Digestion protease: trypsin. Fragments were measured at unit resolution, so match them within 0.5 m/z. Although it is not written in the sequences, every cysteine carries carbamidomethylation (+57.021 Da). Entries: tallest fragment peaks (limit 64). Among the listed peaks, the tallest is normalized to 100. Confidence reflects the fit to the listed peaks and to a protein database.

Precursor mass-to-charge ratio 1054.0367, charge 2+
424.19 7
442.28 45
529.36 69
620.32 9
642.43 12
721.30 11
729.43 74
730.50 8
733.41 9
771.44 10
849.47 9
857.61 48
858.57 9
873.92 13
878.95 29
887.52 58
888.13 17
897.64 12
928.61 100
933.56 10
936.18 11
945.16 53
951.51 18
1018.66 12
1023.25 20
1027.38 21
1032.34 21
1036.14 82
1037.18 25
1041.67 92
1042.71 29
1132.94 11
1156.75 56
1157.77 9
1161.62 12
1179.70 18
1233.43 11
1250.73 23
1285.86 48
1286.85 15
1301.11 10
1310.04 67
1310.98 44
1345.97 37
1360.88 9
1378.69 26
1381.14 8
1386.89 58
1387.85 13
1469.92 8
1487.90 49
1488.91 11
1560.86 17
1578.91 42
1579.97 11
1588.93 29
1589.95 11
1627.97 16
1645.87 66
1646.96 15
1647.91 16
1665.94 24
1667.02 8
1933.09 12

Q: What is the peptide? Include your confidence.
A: AFDKGTTTEDIAQSISPGLR
Match confidence: very high
Next best: none found

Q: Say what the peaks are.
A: y4-18 424.19, y4 442.28, y5 529.36, b6 620.32, y6 642.43, y7 729.43, y7 M+1 730.50, b14^2 733.41, y8 857.61, y8 M+1 858.57, y17^2 887.52, y9 928.61, b9-18 933.56, y18-18^2 936.18, y18^2 945.16, b9 951.51, y19^2 1018.66, y10 1041.67, y10 M+1 1042.71, y11 1156.75, y11 M+1 1157.77, b11-18 1161.62, b11 1179.70, b12 1250.73, y12 1285.86, y12 M+1 1286.85, b13 1378.69, y13 1386.89, y13 M+1 1387.85, y14-18 1469.92, y14 1487.90, y14 M+1 1488.91, b15-18 1560.86, b15 1578.91, b15 M+1 1579.97, y15 1588.93, y15 M+1 1589.95, y16-18 1627.97, y16 1645.87, y16 M+1 1646.96, b16 1665.94, b16 M+1 1667.02, b19 1933.09